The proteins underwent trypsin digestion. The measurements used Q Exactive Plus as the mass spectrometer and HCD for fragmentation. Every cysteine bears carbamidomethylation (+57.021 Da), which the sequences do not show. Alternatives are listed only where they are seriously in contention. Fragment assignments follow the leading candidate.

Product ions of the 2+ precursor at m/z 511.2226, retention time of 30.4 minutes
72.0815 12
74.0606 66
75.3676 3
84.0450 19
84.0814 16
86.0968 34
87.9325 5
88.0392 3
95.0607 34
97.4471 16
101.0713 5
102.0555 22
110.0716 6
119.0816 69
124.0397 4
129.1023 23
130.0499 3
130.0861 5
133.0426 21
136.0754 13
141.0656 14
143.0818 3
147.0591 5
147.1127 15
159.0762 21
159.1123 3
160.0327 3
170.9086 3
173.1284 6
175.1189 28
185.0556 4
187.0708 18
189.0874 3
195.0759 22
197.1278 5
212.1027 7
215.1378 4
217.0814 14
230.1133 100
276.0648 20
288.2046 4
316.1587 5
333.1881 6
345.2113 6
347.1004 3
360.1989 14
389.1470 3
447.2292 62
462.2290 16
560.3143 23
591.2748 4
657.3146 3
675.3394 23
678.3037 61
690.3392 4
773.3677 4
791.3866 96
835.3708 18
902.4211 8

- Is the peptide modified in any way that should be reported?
  No reportable modification.

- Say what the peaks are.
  [(84.0450, "immonium E-H2O"), (86.0968, "immonium L/I"), (88.0392, "immonium D"), (102.0555, "immonium E"), (133.0426, "immonium C(cam)"), (159.0762, "a2"), (175.1189, "y1"), (187.0708, "b2"), (347.1004, "b3"), (360.1989, "y4"), (389.1470, "int CDI"), (447.2292, "y5"), (560.3143, "y6"), (675.3394, "y7"), (835.3708, "y8")]

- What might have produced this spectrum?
  GECDISGAGR, probability 0.99
Likely interfering peptide: TQLSEESAR (2+), giving b2 230.1133, y3 333.1881, y4 462.2290, y5 591.2748, y6 678.3037, y7 791.3866